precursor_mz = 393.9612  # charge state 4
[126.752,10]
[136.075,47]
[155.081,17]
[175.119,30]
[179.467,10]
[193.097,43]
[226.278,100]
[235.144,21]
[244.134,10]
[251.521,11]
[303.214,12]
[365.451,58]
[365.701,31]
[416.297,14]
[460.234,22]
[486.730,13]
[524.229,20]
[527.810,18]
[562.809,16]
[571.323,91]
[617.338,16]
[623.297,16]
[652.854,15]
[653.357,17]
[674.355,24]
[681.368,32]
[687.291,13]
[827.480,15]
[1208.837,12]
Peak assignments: 175.119 (y1 +R), 303.214 (y2 +K), 416.297 (y3 +L), 827.480 (y7), 527.810 (y9++ +AR), 571.323 (y10++ +S), 652.854 (y11++ +Y), 681.368 (y12++ +G), 365.451 (y13++++ +P), 486.730 (b10++), 562.809 (y10-NH3++), 155.081 (GP internal), 653.357 (PENALK internal), 136.075 (Imm-Y), 365.701 (y13++++ 13C)
Top candidate: GGPGYSARPENALKR [confident]
PTMs: none
Precursor mass error: -0.7 ppm
Bonds covered: 10 of 14
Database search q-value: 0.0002
From protein: Eukaryotic translation initiation factor 3 subunit A (CHLRE_13g564250v5, A0A2K3CZ51)
Residues: 7-21
Taxon: Chlamydomonas reinhardtii
Order not shown by the fragments: A7-R8, P9-E10, N11-A12

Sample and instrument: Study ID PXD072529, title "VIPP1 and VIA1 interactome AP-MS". Species in the dataset: Synechocystis sp. PCC 6803 and Chlamydomonas reinhardtii. Sample conditions: extract: co-immunoprecipitation eluate, in-gel trypsin digest. The peptides come from proteins digested with trypsin. Fragmentation used: HCD.